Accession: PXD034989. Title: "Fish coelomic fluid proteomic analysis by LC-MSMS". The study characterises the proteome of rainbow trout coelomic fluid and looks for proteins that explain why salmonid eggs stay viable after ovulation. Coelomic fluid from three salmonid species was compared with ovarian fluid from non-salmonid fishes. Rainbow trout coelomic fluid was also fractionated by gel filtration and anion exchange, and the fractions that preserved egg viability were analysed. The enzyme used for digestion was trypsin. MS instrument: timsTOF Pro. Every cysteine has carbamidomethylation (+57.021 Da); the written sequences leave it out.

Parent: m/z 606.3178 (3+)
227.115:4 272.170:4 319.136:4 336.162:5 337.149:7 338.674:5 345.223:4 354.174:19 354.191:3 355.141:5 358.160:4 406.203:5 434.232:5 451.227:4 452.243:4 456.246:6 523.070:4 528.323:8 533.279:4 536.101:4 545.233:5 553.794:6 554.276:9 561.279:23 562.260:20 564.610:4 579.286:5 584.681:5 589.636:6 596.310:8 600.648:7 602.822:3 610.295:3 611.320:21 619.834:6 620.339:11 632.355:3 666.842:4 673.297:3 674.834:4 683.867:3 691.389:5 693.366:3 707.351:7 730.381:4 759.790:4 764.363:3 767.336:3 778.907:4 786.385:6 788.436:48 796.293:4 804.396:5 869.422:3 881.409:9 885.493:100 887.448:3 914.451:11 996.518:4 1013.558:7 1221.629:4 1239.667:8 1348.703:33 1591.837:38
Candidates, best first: {"QPPQQPQQPPYQKPR": 0.99}
Molecular formula: C81H125N25O23
Monoisotopic mass: 1815.9380 Da
Matched intensity: 60%
Protein match: Zona pellucida sperm-binding protein 3 (LOC115197261, A0A673XVQ4)
Protein positions: 41-55
Neutral mass: 1815.932 Da
Order not shown by the fragments: Q1-P2, P3-Q4, P6-Q7, Q12-K13, P14-R15
Peak labels:
y2	272.170
y4	528.323
y5	691.389
y6	788.436
y7	885.493
y8	1013.558
y10²⁺	619.834
y11²⁺	683.867
y13	1591.837
b4	451.227
b5	579.286
b7	804.396
y8-NH3	996.518
y10-NH3	1221.629
y10-NH3²⁺	611.320
b5-H2O	561.279
b5-NH3	562.260
b7-H2O	786.385
b8-H2O	914.451
prec-NH3³⁺	600.648
internal PQQ	354.174